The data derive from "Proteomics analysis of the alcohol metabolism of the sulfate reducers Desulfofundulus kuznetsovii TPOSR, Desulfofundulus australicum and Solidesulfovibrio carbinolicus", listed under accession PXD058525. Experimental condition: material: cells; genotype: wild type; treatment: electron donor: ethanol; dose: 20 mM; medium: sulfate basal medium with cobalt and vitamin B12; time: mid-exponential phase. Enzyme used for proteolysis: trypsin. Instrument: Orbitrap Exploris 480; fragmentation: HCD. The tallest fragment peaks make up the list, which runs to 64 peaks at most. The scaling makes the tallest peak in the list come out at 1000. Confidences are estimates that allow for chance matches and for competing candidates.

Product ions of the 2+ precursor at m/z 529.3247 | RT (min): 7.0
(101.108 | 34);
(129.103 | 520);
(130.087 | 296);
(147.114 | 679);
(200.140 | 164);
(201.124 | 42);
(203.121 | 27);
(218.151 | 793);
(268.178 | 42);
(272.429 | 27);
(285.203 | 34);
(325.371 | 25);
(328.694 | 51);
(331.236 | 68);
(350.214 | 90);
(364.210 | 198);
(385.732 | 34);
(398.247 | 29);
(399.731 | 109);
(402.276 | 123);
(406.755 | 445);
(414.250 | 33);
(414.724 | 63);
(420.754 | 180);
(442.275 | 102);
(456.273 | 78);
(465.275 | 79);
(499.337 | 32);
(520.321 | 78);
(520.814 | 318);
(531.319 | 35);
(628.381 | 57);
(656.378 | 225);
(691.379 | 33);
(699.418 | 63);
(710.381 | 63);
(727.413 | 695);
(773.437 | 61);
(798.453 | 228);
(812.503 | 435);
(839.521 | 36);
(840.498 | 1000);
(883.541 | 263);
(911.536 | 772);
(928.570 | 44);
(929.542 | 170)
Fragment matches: 147.114 -> y1; 218.151 -> y2; 331.236 -> y3; 402.276 -> y4; 531.319 -> y5; 773.437 -> y7; 929.542 -> y8; 465.275 -> y8^2; 285.203 -> b2; 414.250 -> b3; 656.378 -> b5; 328.694 -> b5^2; 727.413 -> b6; 364.210 -> b6^2; 840.498 -> b7; 420.754 -> b7^2; 911.536 -> b8; 456.273 -> b8^2; 129.103 -> y1-H2O; 130.087 -> y1-NH3; 200.140 -> y2-H2O; 201.124 -> y2-NH3; 268.178 -> b2-NH3; 710.381 -> b6-NH3; 101.108 -> a1; 628.381 -> a5; 699.418 -> a6; 812.503 -> a7; 883.541 -> a8; 520.321 -> prec-H2O^2; 520.814 -> prec-NH3^2
Hits:
1. KRELEAIAK - 0.99
Modified residues: none | Molecular formula: C46H84N14O14 | Monoisotopic mass: 1056.6291 Da | Mass error: +5.4 ppm | Bonds covered: 8 of 8 | From protein: Uncharacterized protein (C3Y92_01195, A0A4P6HG62) | Position in protein: 39-47 | Neutral mass: 1056.635 Da | Order taken from the database: none